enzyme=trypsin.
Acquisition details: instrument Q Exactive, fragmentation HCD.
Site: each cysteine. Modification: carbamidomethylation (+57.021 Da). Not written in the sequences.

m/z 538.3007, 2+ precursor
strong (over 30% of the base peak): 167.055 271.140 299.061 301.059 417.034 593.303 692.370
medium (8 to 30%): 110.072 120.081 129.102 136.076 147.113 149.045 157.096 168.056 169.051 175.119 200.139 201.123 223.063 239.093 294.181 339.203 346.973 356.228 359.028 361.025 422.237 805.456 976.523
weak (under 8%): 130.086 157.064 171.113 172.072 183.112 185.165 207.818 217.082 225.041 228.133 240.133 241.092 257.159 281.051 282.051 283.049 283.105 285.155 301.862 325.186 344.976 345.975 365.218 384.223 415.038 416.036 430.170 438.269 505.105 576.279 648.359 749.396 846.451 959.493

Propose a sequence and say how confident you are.
VGNLVGNGAFK (confident)

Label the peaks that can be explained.
mz,ion
147.113,y1
294.181,y2
365.218,y3
422.237,y4
593.303,y6
692.370,y7
805.456,y8
976.523,y10
157.096,b2
271.140,b3
384.223,b4
130.086,y1-NH3
576.279,y6-NH3
959.493,y10-NH3
129.102,a2
356.228,a4
285.155,internal-GNL
120.081,imm. F

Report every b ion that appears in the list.
b2, b3 and b4.

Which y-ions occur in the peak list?
y1, y2, y3, y4, y6, y7, y8 and y10.

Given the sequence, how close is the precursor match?
Using the theoretical m/z of 538.2984, one obtains an error of +4.3 ppm.

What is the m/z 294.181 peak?
The peak at m/z 294.181 comes from y2, that is, the last 2 residues (FK), charge 1+.